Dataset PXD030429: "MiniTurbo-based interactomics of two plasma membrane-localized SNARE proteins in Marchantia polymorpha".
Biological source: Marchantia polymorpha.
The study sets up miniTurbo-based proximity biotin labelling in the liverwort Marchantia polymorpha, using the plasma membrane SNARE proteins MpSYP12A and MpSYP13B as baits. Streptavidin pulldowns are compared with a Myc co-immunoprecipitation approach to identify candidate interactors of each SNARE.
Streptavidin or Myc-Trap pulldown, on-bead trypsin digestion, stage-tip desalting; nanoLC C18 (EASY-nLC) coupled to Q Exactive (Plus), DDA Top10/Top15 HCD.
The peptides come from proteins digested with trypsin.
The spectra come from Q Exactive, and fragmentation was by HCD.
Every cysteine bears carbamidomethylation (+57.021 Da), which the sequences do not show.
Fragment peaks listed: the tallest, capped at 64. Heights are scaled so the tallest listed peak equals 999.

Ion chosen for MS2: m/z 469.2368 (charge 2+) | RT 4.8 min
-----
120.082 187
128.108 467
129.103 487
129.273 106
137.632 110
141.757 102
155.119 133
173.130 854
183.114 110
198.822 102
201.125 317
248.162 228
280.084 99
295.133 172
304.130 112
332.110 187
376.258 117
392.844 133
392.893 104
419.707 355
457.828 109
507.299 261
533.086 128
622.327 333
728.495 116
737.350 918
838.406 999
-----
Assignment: VTDDMKTK
ID confidence: near certain
Mods: none
Theoretical neutral mass: 936.4586 Da
Mass error: +0.4 ppm
Bonds covered: 6 of 7
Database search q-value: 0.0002
Protein's organism: Marchantia polymorpha
Observed mass: 936.459 Da
Residues the ladder does not order: T7-K8
Peak assignments: 838.406: y7, 737.350: y6, 173.130: a2, 129.103: y1-H2O, 419.707: y7²⁺, 622.327: y5, 201.125: b2, 507.299: y4, 248.162: y2, 332.110: TDD internal, 376.258: y3, 183.114: b2-H2O